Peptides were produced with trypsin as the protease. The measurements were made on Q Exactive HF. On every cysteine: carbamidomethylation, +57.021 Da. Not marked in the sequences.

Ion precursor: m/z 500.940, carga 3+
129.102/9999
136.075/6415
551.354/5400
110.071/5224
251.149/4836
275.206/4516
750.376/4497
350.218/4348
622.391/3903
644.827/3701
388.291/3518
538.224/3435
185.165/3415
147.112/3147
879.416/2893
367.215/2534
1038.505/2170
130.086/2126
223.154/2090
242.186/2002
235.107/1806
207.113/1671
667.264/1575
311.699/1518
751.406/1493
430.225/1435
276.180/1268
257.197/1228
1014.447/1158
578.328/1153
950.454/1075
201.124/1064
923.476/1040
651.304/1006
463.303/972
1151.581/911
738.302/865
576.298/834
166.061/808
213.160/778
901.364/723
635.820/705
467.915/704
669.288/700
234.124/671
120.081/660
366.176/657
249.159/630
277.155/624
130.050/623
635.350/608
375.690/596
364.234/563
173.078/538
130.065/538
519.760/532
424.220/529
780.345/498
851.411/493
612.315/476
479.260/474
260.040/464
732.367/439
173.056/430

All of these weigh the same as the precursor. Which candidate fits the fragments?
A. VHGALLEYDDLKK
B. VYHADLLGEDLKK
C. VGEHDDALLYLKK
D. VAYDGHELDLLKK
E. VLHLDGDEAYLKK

E, which is VLHLDGDEAYLKK.

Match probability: 99%
Assigned peaks: 129.102 is y1-H2O, 136.075 is imm. Y, 551.354 is y4, 110.071 is imm. H, 251.149 is internal-LH, 275.206 is y2, 750.376 is b7, 350.218 is b3, 622.391 is y5, 644.827 is y11 2+, 388.291 is y3, 185.165 is a2, 147.112 is y1, 879.416 is b8, 367.215 is y6-H2O 2+, 1038.505 is y9, 130.086 is y1-NH3, 223.154 is internal-LH-CO, 242.186 is internal-LK, 235.107 is internal-AY, 207.113 is internal-AY-CO, 311.699 is y5 2+, 430.225 is y11 3+, 276.180 is y4 2+, 257.197 is y2-H2O, 578.328 is b5, 950.454 is b9, 923.476 is y8, 463.303 is b4, 1151.581 is y10, 576.298 is y10 2+, 213.160 is b2, 635.820 is y11-H2O 2+, 467.915 is y12 3+, 366.176 is internal-HLD, 249.159 is internal-YL-CO, 277.155 is internal-YL, 635.350 is b6, 375.690 is b7 2+, 364.234 is internal-LHL, 519.760 is y9 2+, 479.260 is internal-LHLD, 732.367 is b7-H2O, 173.056 is internal-DG